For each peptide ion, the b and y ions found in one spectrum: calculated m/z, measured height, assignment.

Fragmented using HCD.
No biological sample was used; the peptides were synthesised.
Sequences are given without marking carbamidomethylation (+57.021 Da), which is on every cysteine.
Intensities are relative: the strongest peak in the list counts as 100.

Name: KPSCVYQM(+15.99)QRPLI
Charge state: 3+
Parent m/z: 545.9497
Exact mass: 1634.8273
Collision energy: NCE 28
M/Z, abundance, ion
132.102, 49, y1
226.155, 18, b2
245.186, 6, y2
286.647, 4, b5 2+
313.187, 4, b3
342.239, 17, y3
368.178, 7, b6 2+
387.221, 4, y6 2+
432.208, 9, b7 2+
473.218, 28, b4
498.340, 28, y4
505.725, 2, b8 2+
572.286, 100, b5
626.398, 42, y5
647.805, 10, b10 2+
696.332, 2, b11 2+
705.847, 2, y11 2+
735.349, 37, b6
752.874, 7, b12 2+
754.373, 28, y12 2+
773.434, 37, y6
863.408, 11, b7
901.492, 13, y7
1064.556, 3, y8
//

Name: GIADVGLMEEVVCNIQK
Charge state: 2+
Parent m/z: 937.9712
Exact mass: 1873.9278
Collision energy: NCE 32
M/Z, abundance, ion
147.113, 17, y1
171.113, 82, b2
242.150, 32, b3
275.171, 22, y2
357.177, 69, b4
388.255, 19, y3
456.245, 36, b5
495.258, 12, y8 2+
502.298, 29, y4
513.267, 27, b6
662.329, 100, y5
761.397, 50, y6
860.466, 41, y7
989.508, 33, y8
1118.551, 79, y9
1249.592, 74, y10
1362.676, 25, y11
1419.697, 80, y12
//

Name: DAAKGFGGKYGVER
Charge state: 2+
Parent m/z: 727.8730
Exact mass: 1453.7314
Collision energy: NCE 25
M/Z, abundance, ion
175.119, 20, y1
187.071, 11, b2
258.108, 9, b3
304.162, 5, y2
386.203, 9, b4
443.225, 16, b5
460.251, 11, y4
535.275, 18, y10 2+
590.293, 21, b6
599.322, 65, y11 2+
623.315, 16, y5
634.841, 45, y12 2+
647.315, 4, b7
670.359, 85, y13 2+
751.410, 5, y6
808.431, 14, y7
832.431, 9, b9
865.453, 39, y8
995.495, 3, b10
1012.521, 25, y9
1069.542, 100, y10
1197.637, 5, y11
1280.627, 7, b13
//

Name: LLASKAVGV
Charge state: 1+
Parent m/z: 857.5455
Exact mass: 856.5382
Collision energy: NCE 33
M/Z, abundance, ion
175.108, 2, y2
227.175, 42, b2
274.176, 2, y3
298.213, 28, b3
345.213, 2, y4
385.245, 22, b4
473.308, 17, y5
513.340, 28, b5
560.340, 11, y6
584.377, 100, b6
631.377, 8, y7
683.445, 47, b7
740.466, 8, b8
//